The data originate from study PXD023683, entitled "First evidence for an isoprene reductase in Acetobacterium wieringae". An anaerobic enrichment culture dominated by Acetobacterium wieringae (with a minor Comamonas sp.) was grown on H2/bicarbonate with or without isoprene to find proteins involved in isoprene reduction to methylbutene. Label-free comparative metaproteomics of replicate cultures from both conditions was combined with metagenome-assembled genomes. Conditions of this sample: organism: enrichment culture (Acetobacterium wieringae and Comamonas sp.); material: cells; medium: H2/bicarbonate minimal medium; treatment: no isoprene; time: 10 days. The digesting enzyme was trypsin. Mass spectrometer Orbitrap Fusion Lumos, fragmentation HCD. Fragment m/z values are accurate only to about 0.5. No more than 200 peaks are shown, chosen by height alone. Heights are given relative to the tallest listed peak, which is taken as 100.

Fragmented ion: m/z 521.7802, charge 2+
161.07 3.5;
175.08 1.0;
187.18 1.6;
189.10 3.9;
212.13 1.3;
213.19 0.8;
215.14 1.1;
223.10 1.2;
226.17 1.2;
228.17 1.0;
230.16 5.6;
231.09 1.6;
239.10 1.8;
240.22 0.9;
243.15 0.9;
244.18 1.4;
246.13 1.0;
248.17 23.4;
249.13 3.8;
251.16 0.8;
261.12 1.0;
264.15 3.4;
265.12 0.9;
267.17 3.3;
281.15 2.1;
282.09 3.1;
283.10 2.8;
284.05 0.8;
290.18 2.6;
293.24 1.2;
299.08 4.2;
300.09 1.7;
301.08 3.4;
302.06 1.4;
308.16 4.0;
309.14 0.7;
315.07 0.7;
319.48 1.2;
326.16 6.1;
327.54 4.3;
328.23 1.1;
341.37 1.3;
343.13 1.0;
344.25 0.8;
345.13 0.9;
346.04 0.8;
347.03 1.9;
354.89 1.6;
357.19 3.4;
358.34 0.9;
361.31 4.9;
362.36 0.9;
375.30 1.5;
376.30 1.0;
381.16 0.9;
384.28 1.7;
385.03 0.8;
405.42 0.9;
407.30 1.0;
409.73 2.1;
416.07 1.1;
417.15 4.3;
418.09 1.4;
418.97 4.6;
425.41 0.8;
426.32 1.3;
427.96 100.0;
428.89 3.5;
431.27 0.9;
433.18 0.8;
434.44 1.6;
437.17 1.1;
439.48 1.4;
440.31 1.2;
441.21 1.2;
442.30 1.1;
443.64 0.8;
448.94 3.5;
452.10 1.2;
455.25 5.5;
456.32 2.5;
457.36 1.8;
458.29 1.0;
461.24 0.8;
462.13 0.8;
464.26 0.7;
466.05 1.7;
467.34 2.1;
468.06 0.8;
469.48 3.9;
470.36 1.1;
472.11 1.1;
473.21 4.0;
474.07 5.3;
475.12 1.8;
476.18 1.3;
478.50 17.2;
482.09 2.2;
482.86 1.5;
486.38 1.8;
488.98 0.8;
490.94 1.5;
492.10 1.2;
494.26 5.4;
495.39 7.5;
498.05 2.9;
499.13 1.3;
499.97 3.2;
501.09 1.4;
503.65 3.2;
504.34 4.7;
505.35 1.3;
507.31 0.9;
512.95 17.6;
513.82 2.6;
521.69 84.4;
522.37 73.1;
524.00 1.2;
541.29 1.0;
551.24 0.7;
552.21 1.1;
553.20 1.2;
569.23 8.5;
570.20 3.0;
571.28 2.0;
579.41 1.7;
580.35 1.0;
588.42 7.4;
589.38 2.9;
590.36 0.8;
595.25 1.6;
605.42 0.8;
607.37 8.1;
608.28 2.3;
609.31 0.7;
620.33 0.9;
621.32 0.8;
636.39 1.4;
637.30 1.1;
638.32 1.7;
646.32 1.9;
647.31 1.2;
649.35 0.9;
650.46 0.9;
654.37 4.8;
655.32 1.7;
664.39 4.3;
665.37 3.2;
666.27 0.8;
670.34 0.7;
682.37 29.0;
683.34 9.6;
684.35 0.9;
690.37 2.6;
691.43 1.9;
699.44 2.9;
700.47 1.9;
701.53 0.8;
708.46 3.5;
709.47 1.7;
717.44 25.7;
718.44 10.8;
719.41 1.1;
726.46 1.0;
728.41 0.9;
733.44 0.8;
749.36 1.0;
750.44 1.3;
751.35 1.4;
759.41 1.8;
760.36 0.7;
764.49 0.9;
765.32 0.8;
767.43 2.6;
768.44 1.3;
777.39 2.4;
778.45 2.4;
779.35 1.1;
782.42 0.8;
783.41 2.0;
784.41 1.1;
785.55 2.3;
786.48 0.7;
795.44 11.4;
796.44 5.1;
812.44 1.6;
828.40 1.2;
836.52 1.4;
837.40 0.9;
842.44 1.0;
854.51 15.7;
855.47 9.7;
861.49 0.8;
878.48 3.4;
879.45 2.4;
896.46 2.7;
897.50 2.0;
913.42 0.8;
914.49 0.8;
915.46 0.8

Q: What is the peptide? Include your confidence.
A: STHENLITK
Match probability: 99%
Next best: n/a

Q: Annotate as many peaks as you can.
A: 248.17 y2 +TK | 361.31 y3 +I | 588.42 y5 +NL | 717.44 y6 +E | 854.51 y7 +H | 427.96 y7^2 | 478.50 y8^2 +T | 189.10 b2 +ST | 326.16 b3 +H | 455.25 b4 +E | 569.23 b5 +N | 682.37 b6 +L | 795.44 b7 +I | 896.46 b8 +T | 230.16 y2-18 | 699.44 y6-18 | 308.16 b3-18 | 664.39 b6-18 | 777.39 b7-18 | 878.48 b8-18 | 161.07 a2 | 654.37 a6 | 767.43 a7 | 512.95 parent-18^2 | 362.36 y3 13C | 570.20 b5 13C | 589.38 y5 13C | 683.34 b6 13C | 718.44 y6 13C | 796.44 b7 13C | 855.47 y7 13C | 897.50 b8 13C